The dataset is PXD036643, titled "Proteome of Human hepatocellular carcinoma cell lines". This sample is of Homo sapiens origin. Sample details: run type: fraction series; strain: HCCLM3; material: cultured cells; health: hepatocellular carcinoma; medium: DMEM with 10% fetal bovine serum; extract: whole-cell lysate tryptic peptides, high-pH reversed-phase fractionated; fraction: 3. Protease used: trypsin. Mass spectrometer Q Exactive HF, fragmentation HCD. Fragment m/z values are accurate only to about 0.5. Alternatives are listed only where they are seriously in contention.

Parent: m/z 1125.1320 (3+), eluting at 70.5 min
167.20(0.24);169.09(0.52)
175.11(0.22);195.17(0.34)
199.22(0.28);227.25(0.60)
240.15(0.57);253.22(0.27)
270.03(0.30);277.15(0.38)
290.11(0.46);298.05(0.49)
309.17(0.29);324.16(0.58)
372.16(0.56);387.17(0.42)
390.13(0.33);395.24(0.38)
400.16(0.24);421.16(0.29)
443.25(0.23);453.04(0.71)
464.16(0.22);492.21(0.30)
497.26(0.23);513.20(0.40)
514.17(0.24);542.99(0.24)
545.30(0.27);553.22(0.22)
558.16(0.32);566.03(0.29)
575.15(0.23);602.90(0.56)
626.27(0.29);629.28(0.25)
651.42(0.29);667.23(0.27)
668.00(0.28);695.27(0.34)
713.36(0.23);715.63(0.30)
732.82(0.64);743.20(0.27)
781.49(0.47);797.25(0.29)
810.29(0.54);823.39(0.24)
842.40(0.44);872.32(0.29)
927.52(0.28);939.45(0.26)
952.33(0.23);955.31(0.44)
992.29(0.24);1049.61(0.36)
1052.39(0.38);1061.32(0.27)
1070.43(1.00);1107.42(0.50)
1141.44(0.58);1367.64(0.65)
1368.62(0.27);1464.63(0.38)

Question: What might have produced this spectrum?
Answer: C(cam)EYLM(ox)ELMTPAAC(cam)PEPPPEAPTEDDHDEL
Chance of being right: 0.98
Other candidates: -

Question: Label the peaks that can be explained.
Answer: y4 at 513.20; y6 at 743.20; y6^2 at 372.16; y7 at 872.32; y9 at 1070.43; y10 at 1141.44; y12 at 1367.64; y13 at 1464.63; y13^2 at 732.82; y14^2 at 781.49; b2 at 290.11; b3 at 453.04; b5 at 713.36; b18^2 at 1052.39; b5-H2O at 695.27; b14^2 or b6 at 842.40; b7 or b16^2 at 955.31; y12 isotope at 1368.62

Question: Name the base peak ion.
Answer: Ion: y9. m/z: 1070.43. Corresponds to the last 9 residues (PTEDDHDEL), charge 1+.

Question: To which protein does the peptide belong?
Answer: Glucosidase 2 subunit beta (PRKCSH, P14314), residues 500 to 528.

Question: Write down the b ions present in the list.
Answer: b2, b3, b5 and b18.

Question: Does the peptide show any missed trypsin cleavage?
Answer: Zero.